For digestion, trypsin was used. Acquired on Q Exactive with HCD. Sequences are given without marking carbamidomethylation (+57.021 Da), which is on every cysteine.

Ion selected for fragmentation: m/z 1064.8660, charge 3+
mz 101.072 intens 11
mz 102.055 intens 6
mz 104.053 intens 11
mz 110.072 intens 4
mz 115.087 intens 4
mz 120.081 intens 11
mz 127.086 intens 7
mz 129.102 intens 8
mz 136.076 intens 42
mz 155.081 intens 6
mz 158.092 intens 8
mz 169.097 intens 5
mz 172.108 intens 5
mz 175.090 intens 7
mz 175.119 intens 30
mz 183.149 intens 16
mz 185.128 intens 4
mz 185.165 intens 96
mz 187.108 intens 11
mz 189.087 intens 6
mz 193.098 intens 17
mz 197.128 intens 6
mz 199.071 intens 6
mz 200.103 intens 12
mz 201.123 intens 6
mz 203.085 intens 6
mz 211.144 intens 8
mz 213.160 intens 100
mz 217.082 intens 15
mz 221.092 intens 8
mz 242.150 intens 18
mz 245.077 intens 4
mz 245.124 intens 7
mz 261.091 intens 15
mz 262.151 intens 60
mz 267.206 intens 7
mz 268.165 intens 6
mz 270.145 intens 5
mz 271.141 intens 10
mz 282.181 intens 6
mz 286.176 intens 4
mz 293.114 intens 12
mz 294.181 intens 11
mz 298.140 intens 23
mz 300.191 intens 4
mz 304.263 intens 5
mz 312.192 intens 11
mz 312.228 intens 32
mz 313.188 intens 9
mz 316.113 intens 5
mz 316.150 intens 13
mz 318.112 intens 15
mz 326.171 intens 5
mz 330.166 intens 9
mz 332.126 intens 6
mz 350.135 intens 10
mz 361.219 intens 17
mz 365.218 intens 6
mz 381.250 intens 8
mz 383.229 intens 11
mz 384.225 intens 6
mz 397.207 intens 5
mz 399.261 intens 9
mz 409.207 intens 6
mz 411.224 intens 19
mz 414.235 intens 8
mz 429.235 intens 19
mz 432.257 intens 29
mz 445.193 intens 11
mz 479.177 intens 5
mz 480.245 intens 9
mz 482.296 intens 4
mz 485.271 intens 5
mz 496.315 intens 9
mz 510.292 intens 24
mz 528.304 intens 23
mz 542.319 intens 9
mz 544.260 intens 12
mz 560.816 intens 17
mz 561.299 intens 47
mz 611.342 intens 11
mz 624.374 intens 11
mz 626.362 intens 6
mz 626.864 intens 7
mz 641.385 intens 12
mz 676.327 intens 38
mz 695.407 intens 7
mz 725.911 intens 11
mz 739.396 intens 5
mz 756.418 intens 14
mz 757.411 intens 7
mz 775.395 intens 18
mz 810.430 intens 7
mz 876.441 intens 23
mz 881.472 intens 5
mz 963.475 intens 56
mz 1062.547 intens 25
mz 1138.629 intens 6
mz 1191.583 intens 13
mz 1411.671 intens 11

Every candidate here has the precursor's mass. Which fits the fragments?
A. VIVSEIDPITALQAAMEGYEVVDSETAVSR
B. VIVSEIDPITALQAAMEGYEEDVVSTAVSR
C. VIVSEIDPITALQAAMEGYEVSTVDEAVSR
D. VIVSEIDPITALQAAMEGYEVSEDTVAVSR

VIVSEIDPITALQAAMEGYEVSTVDEAVSR, choice C. The matched b and y ions number 15 for A, 14 for B, 19 for C and 16 for D.

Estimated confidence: 0.99
Peak labels:
175.119 y1
262.151 y2
361.219 y3
432.257 y4
561.299 y5
676.327 y6
775.395 y7
876.441 y8
963.475 y9
1062.547 y10
1191.583 y11
1411.671 y13
213.160 b2
312.228 b3
399.261 b4
528.304 b5
641.385 b6
756.418 b7
1138.629 b11
158.092 y1-NH3
245.124 y2-NH3
172.108 y3-H2O++
381.250 b4-H2O
510.292 b5-H2O
185.165 a2
169.097 VS-H2O internal
175.090 AM-CO internal
183.149 PI-CO internal
185.128 AL internal
187.108 VS internal
189.087 ST internal
193.098 GY-CO internal
199.071 SE-H2O internal
200.103 QA internal
201.123 TV internal
203.085 AM internal
211.144 PI internal
217.082 SE internal
221.092 GY internal
242.150 LQ internal
245.077 DE internal
261.091 ME internal
268.165 ITA-H2O internal
271.141 QAA internal
282.181 IVS-H2O internal
286.176 ITA internal
293.114 YE internal
294.181 PIT-H2O internal
298.140 VSE-H2O internal
300.191 IVS internal
312.192 PIT internal
313.188 ALQ internal
316.113 DEA internal
316.150 VSE internal
318.112 MEG internal
326.171 IDP internal
330.166 SEI internal
332.126 AME internal
350.135 EGY internal
383.229 PITA internal
384.225 ALQA internal
414.235 TALQ internal
429.235 IVSE internal
445.193 SEID internal
479.177 EGYE internal
496.315 PITAL internal
624.374 PITALQ internal
101.072 imm. Q
102.055 imm. E
104.053 imm. M
136.076 imm. Y